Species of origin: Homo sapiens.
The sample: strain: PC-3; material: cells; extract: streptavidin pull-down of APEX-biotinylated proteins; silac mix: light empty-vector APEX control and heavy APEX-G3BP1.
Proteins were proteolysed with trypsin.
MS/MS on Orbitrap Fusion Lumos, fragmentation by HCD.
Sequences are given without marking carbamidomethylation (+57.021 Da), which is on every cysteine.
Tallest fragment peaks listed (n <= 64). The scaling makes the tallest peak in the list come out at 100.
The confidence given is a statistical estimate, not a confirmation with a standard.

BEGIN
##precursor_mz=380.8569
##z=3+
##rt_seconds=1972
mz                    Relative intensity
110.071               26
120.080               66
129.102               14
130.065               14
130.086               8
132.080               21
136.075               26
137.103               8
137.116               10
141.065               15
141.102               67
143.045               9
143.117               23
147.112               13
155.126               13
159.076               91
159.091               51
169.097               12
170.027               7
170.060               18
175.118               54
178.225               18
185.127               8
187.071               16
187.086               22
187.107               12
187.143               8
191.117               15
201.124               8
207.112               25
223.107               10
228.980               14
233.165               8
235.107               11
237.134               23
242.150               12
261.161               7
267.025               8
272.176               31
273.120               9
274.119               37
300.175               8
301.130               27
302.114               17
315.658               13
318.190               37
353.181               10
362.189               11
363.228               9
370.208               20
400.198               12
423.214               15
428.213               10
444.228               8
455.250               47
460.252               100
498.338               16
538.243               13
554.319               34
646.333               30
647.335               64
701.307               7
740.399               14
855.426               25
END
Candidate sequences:
1) DAVDWVHYK[Label:13C(6)15N(2)] [almost certain, 99%]
Mods: a heavy SILAC label on K9
Chemical formula: C47[13C]6H73N11[15N]2O15
Calculated mass: 1139.5491 Da
Error: -0.2 ppm
Matched intensity: 32%
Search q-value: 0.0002
Protein match: Cytosolic purine 5'-nucleotidase (NT5C2, P49902)
Protein positions: 203-211
Residues whose order the peaks leave open: D1-A2
Peak assignments:
| m/z | ion |
|---|---|
| 110.071 | immonium H |
| 136.075 | immonium Y |
| 137.116 | y1-H2O |
| 155.126 | y1 |
| 159.076 | a2 |
| 159.091 | immonium W |
| 187.071 | b2 |
| 318.190 | y2 |
| 362.189 | y5-NH3²⁺ |
| 400.198 | internal-VHY |
| 423.214 | internal-WVH |
| 428.213 | y6²⁺ |
| 455.250 | y3 |
| 538.243 | internal-DWVH |
| 554.319 | y4 |
| 740.399 | y5 |
| 855.426 | y6 |